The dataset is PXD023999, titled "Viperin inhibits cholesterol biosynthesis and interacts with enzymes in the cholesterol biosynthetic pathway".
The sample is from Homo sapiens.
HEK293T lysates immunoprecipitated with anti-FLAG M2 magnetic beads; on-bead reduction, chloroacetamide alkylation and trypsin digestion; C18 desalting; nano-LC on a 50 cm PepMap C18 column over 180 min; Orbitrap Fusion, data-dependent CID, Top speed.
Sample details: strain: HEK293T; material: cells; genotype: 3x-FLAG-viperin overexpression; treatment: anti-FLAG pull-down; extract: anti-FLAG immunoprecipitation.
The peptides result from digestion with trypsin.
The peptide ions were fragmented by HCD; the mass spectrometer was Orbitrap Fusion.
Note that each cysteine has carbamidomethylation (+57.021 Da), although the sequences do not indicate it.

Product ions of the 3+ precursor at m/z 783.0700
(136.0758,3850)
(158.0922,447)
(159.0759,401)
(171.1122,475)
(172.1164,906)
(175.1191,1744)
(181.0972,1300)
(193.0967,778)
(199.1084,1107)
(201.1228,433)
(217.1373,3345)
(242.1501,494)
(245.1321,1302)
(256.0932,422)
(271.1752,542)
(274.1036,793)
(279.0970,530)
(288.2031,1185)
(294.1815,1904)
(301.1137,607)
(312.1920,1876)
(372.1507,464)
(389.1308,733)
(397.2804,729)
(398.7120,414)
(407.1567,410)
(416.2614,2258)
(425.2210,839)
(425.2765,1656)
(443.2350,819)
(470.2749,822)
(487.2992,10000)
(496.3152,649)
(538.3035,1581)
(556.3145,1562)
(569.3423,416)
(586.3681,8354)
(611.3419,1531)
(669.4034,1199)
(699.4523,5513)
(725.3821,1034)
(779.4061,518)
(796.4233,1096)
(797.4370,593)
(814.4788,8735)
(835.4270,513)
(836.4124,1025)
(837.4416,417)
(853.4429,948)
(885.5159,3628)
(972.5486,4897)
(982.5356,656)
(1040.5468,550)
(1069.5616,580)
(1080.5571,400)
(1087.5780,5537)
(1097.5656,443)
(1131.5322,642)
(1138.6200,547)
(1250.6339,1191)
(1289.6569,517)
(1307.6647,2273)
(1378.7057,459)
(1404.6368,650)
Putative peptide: MLPTIIADNAGYDSADLVAQLR (99%)
Theoretical neutral mass: 2346.1889 Da | From protein: T-complex protein 1 subunit beta (CCT2, P78371) | Position in protein: 445-466 | Neutral mass: 2346.188 Da | Order not fixed by the main ion series: M1-L2, P3-T4, A7-N9
Ions assigned: 136.0758 -> imm. Y; 158.0922 -> y1-17; 159.0759 -> int(SA); 171.1122 -> int(VA); 175.1191 -> y1; 181.0972 -> int(PT-18); 199.1084 -> int(PT); 217.1373 -> a2; 242.1501 -> int(QL); 245.1321 -> b2; 256.0932 -> int(DSA-18); 271.1752 -> y2-17; 274.1036 -> int(DSA); 279.0970 -> int(YD); 288.2031 -> y2; 294.1815 -> int(LPT-18); 301.1137 -> int(ADN); 312.1920 -> int(LPT); 372.1507 -> int(ADNA); 389.1308 -> int(DSAD); 407.1567 -> int(AGYD); 416.2614 -> y3; 425.2210 -> b4-18; 425.2765 -> int(LPTI); 443.2350 -> b4; 470.2749 -> y4-17; 487.2992 -> y4; 496.3152 -> int(PTIIA); 538.3035 -> b5-18; 556.3145 -> b5; 569.3423 -> y5-17; 586.3681 -> y5; 611.3419 -> int(PTIIAD); 669.4034 -> b6; 699.4523 -> y6; 814.4788 -> y7; 885.5159 -> y8; 972.5486 -> y9; 1040.5468 -> b10; 1069.5616 -> y10-18; 1087.5780 -> y10; 1097.5656 -> b11; 1250.6339 -> y11; 1289.6569 -> y12-18; 1307.6647 -> y12; 1378.7057 -> y13